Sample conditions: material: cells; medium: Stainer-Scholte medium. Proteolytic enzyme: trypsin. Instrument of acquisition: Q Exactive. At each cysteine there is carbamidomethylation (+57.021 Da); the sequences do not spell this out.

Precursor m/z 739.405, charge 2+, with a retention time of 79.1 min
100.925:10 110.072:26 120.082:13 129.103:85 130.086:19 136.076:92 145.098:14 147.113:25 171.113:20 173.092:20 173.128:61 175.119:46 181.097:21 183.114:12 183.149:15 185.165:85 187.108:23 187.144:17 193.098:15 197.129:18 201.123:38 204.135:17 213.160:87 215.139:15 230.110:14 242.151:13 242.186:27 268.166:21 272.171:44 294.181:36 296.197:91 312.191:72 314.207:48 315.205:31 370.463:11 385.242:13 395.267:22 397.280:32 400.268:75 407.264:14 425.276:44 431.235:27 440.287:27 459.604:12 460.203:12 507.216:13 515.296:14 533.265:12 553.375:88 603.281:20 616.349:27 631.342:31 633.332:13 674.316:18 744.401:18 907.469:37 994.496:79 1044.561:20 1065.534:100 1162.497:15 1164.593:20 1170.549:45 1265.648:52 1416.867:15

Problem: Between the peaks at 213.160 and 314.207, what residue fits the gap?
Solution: The distance between the peaks is 101.047, which fits the residue mass of threonine (T), 101.048.

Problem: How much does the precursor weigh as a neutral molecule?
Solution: 1476.795 Da; that is (m/z − 1.00728) times 2.

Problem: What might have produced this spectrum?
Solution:
  VLTVASYQTDKPR [99%]

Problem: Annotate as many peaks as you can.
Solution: Y immonium at 136.076 | internal VA at 171.113 | internal TV-CO at 173.128 | y1 at 175.119 | internal TV-H2O at 183.114 | a2 at 185.165 | internal LT-CO at 187.144 | internal LT-H2O at 197.129 | internal TV at 201.123 | b2 at 213.160 | internal LT at 215.139 | y2 at 272.171 | b3-H2O at 296.197 | b3 at 314.207 | internal LTVA at 385.242 | b4-H2O at 395.267 | y3 at 400.268 | y4 at 515.296 | y9 2+ at 533.265 | y11 2+ at 633.332 | y6 at 744.401 | y7 at 907.469 | y8 at 994.496 | y9 at 1065.534 | y10 at 1164.593 | y11 at 1265.648

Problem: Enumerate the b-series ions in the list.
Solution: b2 and b3.

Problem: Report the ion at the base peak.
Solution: The signal at m/z 1065.534 is annotated y9: the last 9 residues (ASYQTDKPR), charge 1+.